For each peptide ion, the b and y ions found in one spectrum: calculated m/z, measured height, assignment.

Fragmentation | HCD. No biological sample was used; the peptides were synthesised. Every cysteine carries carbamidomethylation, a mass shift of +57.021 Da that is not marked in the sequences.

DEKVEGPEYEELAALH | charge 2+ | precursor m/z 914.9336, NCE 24
x=156.077; height=100; id=y1 / x=245.077; height=4; id=b2 /
x=269.161; height=34; id=y2 / x=340.198; height=23; id=y3 /
x=373.172; height=29; id=b3 / x=411.235; height=16; id=y4 /
x=472.240; height=79; id=b4 / x=473.237; height=8; id=y8^2 /
x=524.319; height=11; id=y5 / x=601.283; height=66; id=b5 /
x=653.362; height=7; id=y6 / x=658.304; height=24; id=b6 /
x=709.820; height=3; id=b12^2 / x=745.338; height=12; id=b13^2 /
x=780.857; height=15; id=b14^2 / x=782.404; height=5; id=y7 /
x=792.899; height=46; id=y14^2 / x=837.399; height=7; id=b15^2 /
x=857.420; height=58; id=y15^2 / x=884.400; height=8; id=b8 /
x=945.468; height=11; id=y8 / x=1047.463; height=5; id=b9 /
x=1074.510; height=3; id=y9 / x=1171.563; height=34; id=y10 /
x=1176.505; height=4; id=b10 / x=1228.584; height=60; id=y11 /
x=1305.548; height=4; id=b11 / x=1357.627; height=40; id=y12 /
x=1418.632; height=3; id=b12 / x=1456.695; height=12; id=y13 /
x=1560.706; height=3; id=b14

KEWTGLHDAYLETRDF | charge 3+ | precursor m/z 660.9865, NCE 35
x=166.086; height=8; id=y1 / x=258.145; height=16; id=b2 /
x=281.113; height=5; id=y2 / x=426.722; height=23; id=b7^2 /
x=437.214; height=9; id=y3 / x=444.224; height=5; id=b3 /
x=484.235; height=100; id=b8^2 / x=519.754; height=42; id=b9^2 /
x=538.262; height=72; id=y4 / x=545.272; height=3; id=b4 /
x=601.285; height=9; id=b10^2 / x=602.293; height=8; id=b5 /
x=633.791; height=45; id=y10^2 / x=657.828; height=3; id=b11^2 /
x=667.305; height=62; id=y5 / x=690.333; height=2; id=y11^2 /
x=715.377; height=33; id=b6 / x=718.844; height=11; id=y12^2 /
x=722.349; height=2; id=b12^2 / x=769.368; height=20; id=y13^2 /
x=780.389; height=73; id=y6 / x=852.436; height=3; id=b7 /
x=862.407; height=20; id=y14^2 / x=926.929; height=12; id=y15^2 /
x=943.452; height=53; id=y7 / x=967.463; height=2; id=b8 /
x=1014.489; height=53; id=y8 / x=1038.500; height=3; id=b9 /
x=1129.516; height=52; id=y9 / x=1201.564; height=2; id=b10 /
x=1266.575; height=16; id=y10 / x=1436.680; height=3; id=y12

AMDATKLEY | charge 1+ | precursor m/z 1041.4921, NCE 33
x=203.085; height=15; id=b2 / x=311.124; height=3; id=y2 /
x=318.112; height=79; id=b3 / x=389.149; height=40; id=b4 /
x=490.197; height=59; id=b5 / x=552.303; height=50; id=y4 /
x=618.292; height=20; id=b6 / x=653.350; height=14; id=y5 /
x=724.388; height=8; id=y6 / x=731.376; height=100; id=b7 /
x=839.415; height=4; id=y7 / x=860.418; height=61; id=b8

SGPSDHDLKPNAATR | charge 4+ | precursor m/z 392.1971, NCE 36
x=145.061; height=17; id=b2 / x=175.119; height=18; id=y1 /
x=242.114; height=2; id=b3 / x=276.167; height=12; id=y2 /
x=315.172; height=13; id=y6^2 / x=347.204; height=18; id=y3 /
x=374.872; height=8; id=y10^3 / x=379.219; height=4; id=y7^2 /
x=413.214; height=2; id=y11^3 / x=418.241; height=28; id=y4 /
x=435.761; height=2; id=y8^2 / x=442.225; height=3; id=y12^3 /
x=493.275; height=3; id=y9^2 / x=532.284; height=34; id=y5 /
x=561.804; height=6; id=y10^2 / x=629.337; height=100; id=y6 /
x=662.834; height=4; id=y12^2 / x=757.432; height=11; id=y7 /
x=870.516; height=10; id=y8 / x=985.543; height=9; id=y9